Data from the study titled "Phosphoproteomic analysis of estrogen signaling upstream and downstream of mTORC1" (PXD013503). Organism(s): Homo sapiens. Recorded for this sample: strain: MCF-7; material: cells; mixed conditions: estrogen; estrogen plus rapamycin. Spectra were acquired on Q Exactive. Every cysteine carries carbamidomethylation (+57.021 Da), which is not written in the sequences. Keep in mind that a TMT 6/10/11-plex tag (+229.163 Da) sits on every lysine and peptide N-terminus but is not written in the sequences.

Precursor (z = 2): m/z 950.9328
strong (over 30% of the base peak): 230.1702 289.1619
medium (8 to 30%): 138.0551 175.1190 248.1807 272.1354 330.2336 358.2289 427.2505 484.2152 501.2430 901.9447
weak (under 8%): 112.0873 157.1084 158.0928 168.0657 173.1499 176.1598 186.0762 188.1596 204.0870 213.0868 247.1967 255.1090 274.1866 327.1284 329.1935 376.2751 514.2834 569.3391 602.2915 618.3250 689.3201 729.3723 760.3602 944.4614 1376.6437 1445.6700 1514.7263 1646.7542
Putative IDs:
  QS[Phospho]SGSATNVASTPDNR	95%
PTMs: phosphorylation on S2; Molecular formula: C69[13C]4H123N23[15N]O33P; Theoretical neutral mass: 1899.8527 Da; Error: -0.8 ppm; Explained intensity: 76%; Cleavages seen: 8 of 15; From protein: CLIP-associating protein 1 (CLASP1, Q7Z460); Position in protein: 645-660; Taxon: Homo sapiens; Measured neutral mass: 1899.851 Da; Order taken from the database: S3-V9, P13-D14
What each peak is: 175.12 is y1 | 289.16 is y2 | 501.24 is y4 | 602.29 is y5 | 689.32 is y6 | 760.36 is y7 | 1376.64 is y14 | 358.23 is b1 | 157.11 is y1-18 | 158.09 is y1-17 | 272.14 is y2-17 | 484.22 is y4-17 | 1445.67 is y15-98 | 427.25 is b2-98 | 514.28 is b3-98 | 729.37 is b6-98 | 944.46 is b8-98 | 1514.73 is b14-98 | 330.23 is a1 | 901.94 is precursor-98^2+ | 213.09 is int PD | 327.13 is int PDN | 112.09 is Imm-R-17 | 230.17 is cleaved tag